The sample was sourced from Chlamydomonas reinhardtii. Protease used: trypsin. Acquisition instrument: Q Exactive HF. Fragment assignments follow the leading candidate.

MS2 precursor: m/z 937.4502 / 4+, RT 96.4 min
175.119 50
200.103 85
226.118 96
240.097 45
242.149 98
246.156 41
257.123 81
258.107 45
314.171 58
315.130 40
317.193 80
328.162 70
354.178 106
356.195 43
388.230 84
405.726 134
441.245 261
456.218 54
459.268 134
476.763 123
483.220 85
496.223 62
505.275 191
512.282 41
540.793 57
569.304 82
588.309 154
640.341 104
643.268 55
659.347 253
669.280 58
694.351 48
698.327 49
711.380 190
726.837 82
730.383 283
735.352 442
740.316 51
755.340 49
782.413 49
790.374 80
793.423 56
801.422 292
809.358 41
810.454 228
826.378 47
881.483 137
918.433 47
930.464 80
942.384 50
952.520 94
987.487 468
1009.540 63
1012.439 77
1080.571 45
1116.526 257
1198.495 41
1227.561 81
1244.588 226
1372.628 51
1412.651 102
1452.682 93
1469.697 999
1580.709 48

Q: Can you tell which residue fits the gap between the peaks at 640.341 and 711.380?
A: A difference of 71.039 is observed; it matches alanine (A), residue mass 71.037.

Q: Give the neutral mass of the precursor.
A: 3745.772 Da [(m/z − 1.00728) × 4].

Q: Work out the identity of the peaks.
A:
175.119 → y1 +R
246.156 → y2 +A
317.193 → y3 +A
388.230 → y4 +A
459.268 → y5 +A
588.309 → y6 +E
659.347 → y7 +A
730.383 → y8 +A
801.422 → y9 +A
930.464 → y10 +E
987.487 → y11 +G
1116.526 → y12 +E
1244.588 → y13 +Q
1469.697 → y15 +PQ
735.352 → y15++
242.149 → b2 +LQ
441.245 → b4 +AQ
569.304 → b5 +Q
640.341 → b6 +A
711.380 → b7 +A
810.454 → b8 +V
881.483 → b9 +A
952.520 → b10 +A
1009.540 → b11 +G
1080.571 → b12 +A
1227.561 → y13-NH3
726.837 → y15-NH3++
790.374 → y16-H2O++
918.433 → y18-H2O++
694.351 → b7-NH3
793.423 → b8-NH3
200.103 → int QA
226.118 → int QP
240.097 → int QE-H2O
257.123 → int QQ
258.107 → int QE
315.130 → int QEG
328.162 → int QAQ
354.178 → int QQP
456.218 → int QAQQ
483.220 → int PQQE
669.280 → int PQQEGE

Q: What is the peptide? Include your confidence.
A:
  LQAQQAAVAAGAADGEAGNQAQQQPQQEGEAAAEAAAAR (near certain, 99%)

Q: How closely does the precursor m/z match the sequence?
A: The deviation from the calculated m/z of 937.4483 is +2.0 ppm.

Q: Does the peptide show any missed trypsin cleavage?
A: Missed cleavages: none.